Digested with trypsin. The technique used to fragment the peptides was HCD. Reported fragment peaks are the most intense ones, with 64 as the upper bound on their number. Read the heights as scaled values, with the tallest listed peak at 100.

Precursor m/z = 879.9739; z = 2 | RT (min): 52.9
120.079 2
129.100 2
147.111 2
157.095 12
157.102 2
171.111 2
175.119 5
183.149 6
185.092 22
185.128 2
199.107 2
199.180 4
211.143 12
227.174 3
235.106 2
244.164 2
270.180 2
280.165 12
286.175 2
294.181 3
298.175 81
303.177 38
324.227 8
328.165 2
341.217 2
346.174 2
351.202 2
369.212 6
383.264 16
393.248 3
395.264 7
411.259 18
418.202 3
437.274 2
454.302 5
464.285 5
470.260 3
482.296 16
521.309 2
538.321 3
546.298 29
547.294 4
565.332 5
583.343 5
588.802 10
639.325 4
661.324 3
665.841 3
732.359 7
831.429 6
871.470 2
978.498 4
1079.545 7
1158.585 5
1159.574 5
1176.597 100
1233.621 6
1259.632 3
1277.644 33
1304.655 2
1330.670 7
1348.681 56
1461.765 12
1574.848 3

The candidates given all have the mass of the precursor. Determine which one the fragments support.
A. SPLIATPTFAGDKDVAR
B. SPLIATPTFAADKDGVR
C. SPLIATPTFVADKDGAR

It's C: SPLIATPTFVADKDGAR. Tally of matched b and y ions: 16 for A, 16 for B and 21 for C.

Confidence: 0.99
Identified fragments: {"imm(F)": 120.079, "a2": 157.095, "internal VA": 171.111, "y1": 175.119, "internal PL-CO": 183.149, "b2": 185.092, "internal IA": 185.128, "internal TP": 199.107, "internal LI-CO": 199.180, "internal PL": 211.143, "internal LI": 227.174, "a3": 270.180, "b3-H2O": 280.165, "internal IAT": 286.175, "b3": 298.175, "y3": 303.177, "internal PLI": 324.227, "internal PTF-H2O": 328.165, "internal PTF": 346.174, "a4": 383.264, "b4-H2O": 393.248, "internal PLIA": 395.264, "b4": 411.259, "y4": 418.202, "a5": 454.302, "b5-H2O": 464.285, "b5": 482.296, "y5": 546.298, "b6-H2O": 565.332, "b6": 583.343, "y11++": 588.802, "y12++": 639.325, "y6": 661.324, "y13-H2O++": 665.841, "y7": 732.359, "y8": 831.429, "y9": 978.498, "y10": 1079.545, "y11-H2O": 1158.585, "y11-NH3": 1159.574, "y11": 1176.597, "y12-H2O": 1259.632, "y12": 1277.644, "y13-H2O": 1330.670, "y13": 1348.681, "y14": 1461.765, "y15": 1574.848}